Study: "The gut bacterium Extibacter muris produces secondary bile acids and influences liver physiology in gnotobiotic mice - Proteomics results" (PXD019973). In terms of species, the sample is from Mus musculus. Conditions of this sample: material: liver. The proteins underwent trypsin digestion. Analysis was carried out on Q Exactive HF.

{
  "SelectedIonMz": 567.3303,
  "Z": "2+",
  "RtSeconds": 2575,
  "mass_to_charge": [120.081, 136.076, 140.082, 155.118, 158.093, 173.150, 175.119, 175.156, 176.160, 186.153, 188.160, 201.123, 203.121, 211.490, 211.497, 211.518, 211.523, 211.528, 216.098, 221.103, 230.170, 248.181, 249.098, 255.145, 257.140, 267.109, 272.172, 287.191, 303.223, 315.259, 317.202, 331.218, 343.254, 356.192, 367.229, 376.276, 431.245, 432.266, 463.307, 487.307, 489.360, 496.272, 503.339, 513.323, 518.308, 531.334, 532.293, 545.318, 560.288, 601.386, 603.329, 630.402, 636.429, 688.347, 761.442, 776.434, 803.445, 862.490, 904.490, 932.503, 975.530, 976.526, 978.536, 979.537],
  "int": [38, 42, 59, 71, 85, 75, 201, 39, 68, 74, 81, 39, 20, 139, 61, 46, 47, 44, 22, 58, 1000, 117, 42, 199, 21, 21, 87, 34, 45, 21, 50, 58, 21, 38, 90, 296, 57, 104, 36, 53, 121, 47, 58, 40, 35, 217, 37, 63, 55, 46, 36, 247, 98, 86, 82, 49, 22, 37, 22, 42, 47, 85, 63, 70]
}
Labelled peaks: 175.12: y1 +R; 272.17: y2 +P; 603.33: y5 +VMT; 803.45: y7 +TV; 331.22: b1 +(tmt)-T; 432.27: b2 +T; 531.33: b3 +V; 630.40: b4 +V; 761.44: b5 +M; 862.49: b6 +T; 158.09: y1-NH3; 255.15: y2-NH3; 356.19: y3-NH3; 513.32: b3-H2O; 303.22: a1; 503.34: a3; 230.17: tag ion
Putative IDs:
#1 (tmt)-TTVVMTPR | confident
Modified residues: a TMT 6/10/11-plex tag on the N-terminus
Monoisotopic mass: 1132.6477 Da
Mass error: -1.5 ppm
Bond coverage: 7 of 7
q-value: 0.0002
Protein: Prothrombin (F2, P19221)
Organism: Mus musculus
Precursor neutral mass: 1132.646 Da